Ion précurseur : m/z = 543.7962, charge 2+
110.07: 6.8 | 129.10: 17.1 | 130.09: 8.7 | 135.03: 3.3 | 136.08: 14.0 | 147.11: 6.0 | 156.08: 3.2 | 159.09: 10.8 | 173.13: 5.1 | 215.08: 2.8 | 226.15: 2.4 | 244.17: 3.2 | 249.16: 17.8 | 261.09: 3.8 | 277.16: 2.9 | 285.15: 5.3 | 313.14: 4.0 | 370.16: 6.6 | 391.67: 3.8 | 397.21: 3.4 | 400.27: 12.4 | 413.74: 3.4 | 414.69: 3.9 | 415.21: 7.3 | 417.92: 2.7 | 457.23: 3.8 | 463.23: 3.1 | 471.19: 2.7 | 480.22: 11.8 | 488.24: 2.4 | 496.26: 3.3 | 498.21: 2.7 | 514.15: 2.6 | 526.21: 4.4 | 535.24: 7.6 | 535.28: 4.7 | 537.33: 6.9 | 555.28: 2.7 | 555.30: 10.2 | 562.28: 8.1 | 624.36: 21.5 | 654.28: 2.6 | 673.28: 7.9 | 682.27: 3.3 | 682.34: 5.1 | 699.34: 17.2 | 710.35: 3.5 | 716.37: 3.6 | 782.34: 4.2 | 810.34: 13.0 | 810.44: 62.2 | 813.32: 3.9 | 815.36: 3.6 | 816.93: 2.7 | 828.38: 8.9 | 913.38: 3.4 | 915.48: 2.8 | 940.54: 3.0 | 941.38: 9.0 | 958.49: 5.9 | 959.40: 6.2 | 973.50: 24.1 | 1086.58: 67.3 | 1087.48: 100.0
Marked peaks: p 1086.58 | y6 810.44 | y7 973.50 | y5 624.36 | a2 249.16 | y1-H2O 129.10 | immonium Y 136.08 | y3 400.27 | immonium W 159.09 | y1-NH3 130.09 | y4 537.33 | immonium H 110.07 | y1 147.11 | p-NH3^2+ 535.28 | y6-NH3^2+ 397.21 | b3 463.23 | b2 277.16
Leading candidate: LYWSHPRK [99%]
Calculated monoisotopic mass: 1085.5770 Da | Mass error: +0.7 ppm | Explained intensity: 47% | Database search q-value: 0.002 | Neutral mass: 1085.578 Da

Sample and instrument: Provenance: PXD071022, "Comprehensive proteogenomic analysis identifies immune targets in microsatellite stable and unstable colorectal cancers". Sample from Homo sapiens. Recorded for this sample: material: primary tumor tissue (colon); clinical group: colorectal adenocarcinoma; extract: HLA class I peptides (W6/32 immunoprecipitation). The workflow contained no protease digestion step. The instrument used was Orbitrap Ascend.